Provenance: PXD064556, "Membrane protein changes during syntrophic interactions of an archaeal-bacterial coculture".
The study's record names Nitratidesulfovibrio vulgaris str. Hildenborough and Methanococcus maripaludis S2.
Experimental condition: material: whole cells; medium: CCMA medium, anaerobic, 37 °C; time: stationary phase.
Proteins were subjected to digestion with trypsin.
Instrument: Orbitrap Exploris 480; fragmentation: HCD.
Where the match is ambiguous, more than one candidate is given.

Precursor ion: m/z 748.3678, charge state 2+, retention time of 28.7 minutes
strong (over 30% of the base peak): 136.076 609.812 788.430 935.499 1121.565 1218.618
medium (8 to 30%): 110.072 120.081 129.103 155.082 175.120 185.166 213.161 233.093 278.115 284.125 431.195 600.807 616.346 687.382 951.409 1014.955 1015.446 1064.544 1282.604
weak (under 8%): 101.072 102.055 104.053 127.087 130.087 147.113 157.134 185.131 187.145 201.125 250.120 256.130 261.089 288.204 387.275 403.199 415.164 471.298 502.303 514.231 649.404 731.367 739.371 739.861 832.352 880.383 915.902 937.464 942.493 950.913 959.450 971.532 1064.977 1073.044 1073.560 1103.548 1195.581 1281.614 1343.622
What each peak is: 175.120 = y1 +R; 288.204 = y2 +L; 387.275 = y3 +V; 502.303 = y4 +D; 616.346 = y5 +N; 687.382 = y6 +A; 788.430 = y7 +T; 935.499 = y8 +F; 1064.544 = y9 +E; 1121.565 = y10 +G; 1218.618 = y11 +P; 609.812 = y11++; 278.115 = b2 +YN; 880.383 = b8; 1103.548 = y10-H2O; 600.807 = y11-H2O++; 261.089 = b2-NH3; 415.164 = b4-NH3; 250.120 = a2; 127.087 = internal PG-CO; 155.082 = internal PG; 185.166 = internal VL-CO; 213.161 = internal VL; 284.125 = internal PGE; 431.195 = internal PGEF; 102.055 = immonium E; 120.081 = immonium F; 136.076 = immonium Y
Candidates, best first:
1) YNPGEFTANDVLR [0.99]
Precursor mass error: +7.2 ppm; Matched intensity: 71%; Cleavages seen: 11 of 12; Precursor neutral mass: 1494.721 Da; Stretches of unproven order: Y1-N2